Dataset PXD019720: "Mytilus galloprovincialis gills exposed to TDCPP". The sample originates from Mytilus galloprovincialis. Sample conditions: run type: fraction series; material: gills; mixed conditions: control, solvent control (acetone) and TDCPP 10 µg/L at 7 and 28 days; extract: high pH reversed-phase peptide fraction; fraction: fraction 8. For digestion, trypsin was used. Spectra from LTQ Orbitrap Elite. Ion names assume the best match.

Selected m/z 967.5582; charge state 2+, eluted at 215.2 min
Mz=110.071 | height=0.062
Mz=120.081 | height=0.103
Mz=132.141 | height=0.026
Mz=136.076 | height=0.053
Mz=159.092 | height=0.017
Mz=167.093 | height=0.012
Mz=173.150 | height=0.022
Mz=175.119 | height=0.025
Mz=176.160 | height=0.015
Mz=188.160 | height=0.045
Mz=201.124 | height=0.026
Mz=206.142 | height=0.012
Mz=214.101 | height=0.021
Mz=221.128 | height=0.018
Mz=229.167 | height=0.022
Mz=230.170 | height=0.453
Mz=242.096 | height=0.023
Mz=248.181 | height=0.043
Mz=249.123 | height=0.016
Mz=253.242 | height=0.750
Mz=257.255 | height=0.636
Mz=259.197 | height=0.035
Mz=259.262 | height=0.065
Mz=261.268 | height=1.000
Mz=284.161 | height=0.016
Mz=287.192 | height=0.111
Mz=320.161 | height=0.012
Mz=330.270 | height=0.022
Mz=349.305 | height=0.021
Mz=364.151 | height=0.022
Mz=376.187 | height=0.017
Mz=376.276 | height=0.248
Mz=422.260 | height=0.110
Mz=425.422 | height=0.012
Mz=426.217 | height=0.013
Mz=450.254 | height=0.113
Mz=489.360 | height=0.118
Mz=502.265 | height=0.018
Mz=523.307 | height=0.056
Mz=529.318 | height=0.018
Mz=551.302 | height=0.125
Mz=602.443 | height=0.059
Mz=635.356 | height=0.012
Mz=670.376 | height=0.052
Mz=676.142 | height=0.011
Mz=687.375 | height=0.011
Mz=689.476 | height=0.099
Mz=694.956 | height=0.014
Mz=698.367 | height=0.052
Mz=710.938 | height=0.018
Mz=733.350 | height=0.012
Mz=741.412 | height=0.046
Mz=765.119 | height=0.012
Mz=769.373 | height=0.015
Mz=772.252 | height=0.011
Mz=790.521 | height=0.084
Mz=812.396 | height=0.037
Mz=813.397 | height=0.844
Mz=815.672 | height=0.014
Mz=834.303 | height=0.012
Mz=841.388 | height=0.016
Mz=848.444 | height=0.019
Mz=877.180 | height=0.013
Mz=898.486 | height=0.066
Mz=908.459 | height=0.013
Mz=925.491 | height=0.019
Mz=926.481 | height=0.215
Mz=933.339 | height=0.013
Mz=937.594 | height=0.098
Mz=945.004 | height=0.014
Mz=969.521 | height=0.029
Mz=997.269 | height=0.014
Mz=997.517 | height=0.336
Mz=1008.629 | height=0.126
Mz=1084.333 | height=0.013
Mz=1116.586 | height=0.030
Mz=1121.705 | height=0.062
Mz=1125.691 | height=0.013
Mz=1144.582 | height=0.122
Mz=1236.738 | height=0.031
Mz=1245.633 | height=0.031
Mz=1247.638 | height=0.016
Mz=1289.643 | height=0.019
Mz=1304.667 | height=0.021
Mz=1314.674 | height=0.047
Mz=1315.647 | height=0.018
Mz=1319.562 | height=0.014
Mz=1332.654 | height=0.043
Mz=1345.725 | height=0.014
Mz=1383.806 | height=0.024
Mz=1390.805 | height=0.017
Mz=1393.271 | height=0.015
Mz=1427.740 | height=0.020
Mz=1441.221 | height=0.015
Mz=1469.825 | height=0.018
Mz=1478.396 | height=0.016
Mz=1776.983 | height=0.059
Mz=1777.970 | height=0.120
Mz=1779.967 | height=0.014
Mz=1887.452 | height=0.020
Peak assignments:
y_1	376.276
y_2	489.360
y_3	602.443
y_4	689.476
y_5	790.521
y_6	937.594
y_7	1008.629
y_8	1121.705
y_9	1236.738
y_10	1383.806
b_1	287.192
b_2	450.254
b_3	551.302
b_4	698.367
b_5	813.397
b_6	926.481
b_7	997.517
b_8	1144.582
b_9	1245.633
b_10	1332.654
b_11-H2O	1427.740
a_1	259.197
a_2	422.260
a_3	523.307
a_4	670.376
a_6	898.486
a_7	969.521
a_8	1116.586
a_10	1304.667
internal SL	201.124
internal TF-CO	221.128
internal TF	249.123
internal AFT	320.161
internal TFD	364.151
internal FDI	376.187
immonium F	120.081
immonium Y	136.076
cleaved tag	230.170
Possible sequences:
1) [TMT6plex]-GYTFDIAFTSLLK[TMT6plex] (confidence 0.99)
PTMs: a TMT 6/10/11-plex tag on the N-terminus and a TMT 6/10/11-plex tag on K13 | Elemental formula: C87[13C]8H146N16[15N]2O24 | Calculated monoisotopic mass: 1933.0966 Da | Explained intensity: 52% | Bond coverage: 12 of 12 | Protein: phosphoglycerate mutase (2,3-diphosphoglycerate-dependent) (MGAL_10B040287, A0A8B6FA55) | Position in protein: 49-61 | Measured neutral mass: 1933.102 Da